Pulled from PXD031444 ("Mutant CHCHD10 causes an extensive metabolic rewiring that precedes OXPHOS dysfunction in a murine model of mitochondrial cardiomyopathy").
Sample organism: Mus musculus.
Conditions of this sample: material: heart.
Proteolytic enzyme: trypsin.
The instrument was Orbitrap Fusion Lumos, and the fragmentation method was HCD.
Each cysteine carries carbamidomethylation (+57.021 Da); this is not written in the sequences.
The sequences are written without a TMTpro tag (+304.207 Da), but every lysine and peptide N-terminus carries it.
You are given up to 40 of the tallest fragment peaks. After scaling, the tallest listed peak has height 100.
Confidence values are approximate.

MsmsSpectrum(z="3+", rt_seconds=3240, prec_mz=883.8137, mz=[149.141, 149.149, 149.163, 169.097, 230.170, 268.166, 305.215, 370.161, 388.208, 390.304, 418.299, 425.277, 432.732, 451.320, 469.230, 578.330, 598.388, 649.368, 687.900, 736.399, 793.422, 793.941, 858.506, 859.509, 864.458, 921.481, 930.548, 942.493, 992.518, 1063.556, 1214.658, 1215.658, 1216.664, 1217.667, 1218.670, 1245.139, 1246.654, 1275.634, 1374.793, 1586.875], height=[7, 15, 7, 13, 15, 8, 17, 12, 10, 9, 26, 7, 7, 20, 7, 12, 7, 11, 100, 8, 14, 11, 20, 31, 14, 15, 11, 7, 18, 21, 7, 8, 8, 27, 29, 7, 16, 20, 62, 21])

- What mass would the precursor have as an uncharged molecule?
  Taking the proton mass 1.00728 off the m/z and then multiplying by 3 gives 2648.419 Da.

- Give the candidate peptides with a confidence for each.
  1) LCASGAGAAPDPAVEEIREK, probability 0.99

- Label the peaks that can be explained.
  internal AP = 169.10, internal PAV = 268.17, intact tag = 305.22, a1 = 390.30, b1 = 418.30, y4 2+ = 425.28, y1 = 451.32, b2 = 578.33, b3 = 649.37, y9 2+ = 687.90, b4 = 736.40, b5 = 793.42, y11 2+ = 793.94, b6 = 864.46, b7 = 921.48, b8 = 992.52, b9 = 1063.56, b11 = 1275.63, y9 = 1374.79, y11 = 1586.88

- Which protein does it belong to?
  Cytosolic Fe-S cluster assembly factor NUBP1 (Nubp1, Q9R060), residues 30 to 49.